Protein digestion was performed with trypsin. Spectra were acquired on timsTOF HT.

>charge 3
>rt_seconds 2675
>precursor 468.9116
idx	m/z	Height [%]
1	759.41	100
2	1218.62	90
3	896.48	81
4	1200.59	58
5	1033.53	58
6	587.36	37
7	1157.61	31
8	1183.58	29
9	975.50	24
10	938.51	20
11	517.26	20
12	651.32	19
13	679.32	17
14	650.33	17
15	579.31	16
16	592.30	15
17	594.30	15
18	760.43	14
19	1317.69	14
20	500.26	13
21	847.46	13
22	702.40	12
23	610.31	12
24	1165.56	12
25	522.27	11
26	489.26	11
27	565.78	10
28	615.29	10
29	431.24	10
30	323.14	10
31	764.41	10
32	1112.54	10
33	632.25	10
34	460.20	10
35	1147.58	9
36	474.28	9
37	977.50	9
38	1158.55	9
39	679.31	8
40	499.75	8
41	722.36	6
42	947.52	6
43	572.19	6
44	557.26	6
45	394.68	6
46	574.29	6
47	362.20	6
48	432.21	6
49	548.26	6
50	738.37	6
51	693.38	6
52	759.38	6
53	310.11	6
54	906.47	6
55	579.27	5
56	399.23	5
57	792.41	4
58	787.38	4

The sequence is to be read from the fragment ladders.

Precursor m/z 468.9116, charge 3+, neutral mass 1403.713 Da.

y-ion ladder, read starting at the C-terminus, from H2O plus a proton (19.018):
y 474.28: +455.26 = residues left unassigned
y 587.36: +113.08 = L/I
y 702.40: +115.04 = D
y 759.41: +57.01 = G
y 896.48: +137.07 = H
y 1033.53: +137.05 = H
y 1147.58: +114.05 = N
y 1218.62: +71.04 = A
y 1317.69: +99.07 = V
Subtracting the last y ion from MH+: 87.03 = S

Combined: SVANHHGDL[gap 455.26]. These steps give only the mass of each gap. Mass does not tell L from I, so L stands for either.

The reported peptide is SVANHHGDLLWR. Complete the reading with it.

Gap 455.26 -> LWR (455.264)
The whole peptide comes to 1403.706 Da, against 1403.713 measured.

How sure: 99%
Assignments: 310.11 (internal HGD), 399.23 (internal GDLL), 460.20 (internal ANHH), 474.28 (y3), 517.26 (y8++), 565.78 (y9-NH3++), 574.29 (y9++), 587.36 (y4), 650.33 (y11-H2O++), 702.40 (y5), 759.41 (y6), 896.48 (y7), 1033.53 (y8), 1147.58 (y9), 1200.59 (y10-H2O), 1218.62 (y10), 1317.69 (y11)